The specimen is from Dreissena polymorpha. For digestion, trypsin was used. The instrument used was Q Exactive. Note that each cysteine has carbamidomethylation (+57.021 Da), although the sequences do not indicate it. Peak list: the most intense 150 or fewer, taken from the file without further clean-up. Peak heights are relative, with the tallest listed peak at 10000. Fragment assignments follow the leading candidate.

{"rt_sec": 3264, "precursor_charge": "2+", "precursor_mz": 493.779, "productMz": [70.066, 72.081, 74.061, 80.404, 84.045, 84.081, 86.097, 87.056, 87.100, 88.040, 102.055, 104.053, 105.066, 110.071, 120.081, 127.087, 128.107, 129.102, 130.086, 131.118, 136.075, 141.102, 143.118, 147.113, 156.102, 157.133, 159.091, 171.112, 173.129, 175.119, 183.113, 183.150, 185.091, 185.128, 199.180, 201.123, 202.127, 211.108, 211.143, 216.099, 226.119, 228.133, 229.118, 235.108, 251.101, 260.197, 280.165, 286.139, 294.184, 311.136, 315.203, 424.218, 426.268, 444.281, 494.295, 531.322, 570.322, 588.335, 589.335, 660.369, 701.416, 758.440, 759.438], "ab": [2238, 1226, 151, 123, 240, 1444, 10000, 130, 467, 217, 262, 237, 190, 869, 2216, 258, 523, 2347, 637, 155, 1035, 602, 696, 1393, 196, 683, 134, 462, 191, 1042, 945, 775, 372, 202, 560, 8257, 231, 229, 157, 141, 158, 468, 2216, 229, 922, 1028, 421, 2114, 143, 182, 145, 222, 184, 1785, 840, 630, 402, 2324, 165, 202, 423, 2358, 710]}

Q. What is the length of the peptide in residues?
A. Residues: 10.

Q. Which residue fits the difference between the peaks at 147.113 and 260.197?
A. With a residue mass of 113.084, leucine or isoleucine (L/I) matches the gap of 113.084.

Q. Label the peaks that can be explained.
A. y1 (147.113), y2 (260.197), y4 (444.281), y6 (588.335), y7 (701.416), y8 (758.440), b2 (229.118), b3 (286.139), y1-H2O (129.102), y1-NH3 (130.086), y4-H2O (426.268), y6-H2O (570.322), b2-H2O (211.108), a1 (88.040), a2 (201.123), int(LG-CO) (143.118), int(LG) (171.112), int(SP) (185.091), int(GLG) (228.133), imm(P) (70.066), imm(K-NH3) (84.081), imm(L/I) (86.097), imm(L/I) isotope (87.100), a2 isotope (202.127), y6 isotope (589.335), y8 isotope (759.438)

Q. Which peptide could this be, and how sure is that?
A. DLGLGSPSLK (confident)

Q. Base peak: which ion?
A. At m/z 86.097: imm(L/I), corresponding to the immonium ion of leucine or isoleucine.

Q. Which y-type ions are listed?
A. y1, y2, y4, y6, y7 and y8.